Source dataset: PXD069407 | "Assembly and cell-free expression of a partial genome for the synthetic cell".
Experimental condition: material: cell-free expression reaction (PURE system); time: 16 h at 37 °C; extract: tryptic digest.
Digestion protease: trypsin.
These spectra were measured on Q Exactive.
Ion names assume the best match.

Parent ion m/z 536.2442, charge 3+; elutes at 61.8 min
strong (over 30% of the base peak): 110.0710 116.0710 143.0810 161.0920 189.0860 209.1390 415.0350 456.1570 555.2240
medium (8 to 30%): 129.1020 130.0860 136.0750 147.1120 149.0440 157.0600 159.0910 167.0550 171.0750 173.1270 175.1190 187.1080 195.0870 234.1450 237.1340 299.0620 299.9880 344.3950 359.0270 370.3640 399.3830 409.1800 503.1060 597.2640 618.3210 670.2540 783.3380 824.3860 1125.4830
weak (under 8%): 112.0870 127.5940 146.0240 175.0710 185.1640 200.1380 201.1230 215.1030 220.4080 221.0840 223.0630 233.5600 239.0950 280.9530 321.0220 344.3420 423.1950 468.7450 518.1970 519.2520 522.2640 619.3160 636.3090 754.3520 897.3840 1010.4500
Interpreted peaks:
mz,ion
147.1120,y1+
234.1450,y2+
456.1570,y3+
555.2240,y4+
670.2540,y5+
783.3380,y6+
897.3840,y7+
1010.4500,y8+
1125.4830,y9+
189.0860,b2+
597.2640,b6+
824.3860,b8+
129.1020,y1-H2O+
130.0860,y1-NH3+
171.0750,b2-H2O+
161.0920,a2+
409.1800,internal VGHD
423.1950,internal GHDL
110.0710,imm. H
Proposed peptides:
1. STVGHDLNLDVC[Cysteinyl]SK - fairly confident
PTMs: cysteinylation on C12; Molecular formula: C64H107N19O25S2; Precursor neutral mass: 1605.711 Da; Residues the ladder does not order: S1-T2, V3-H5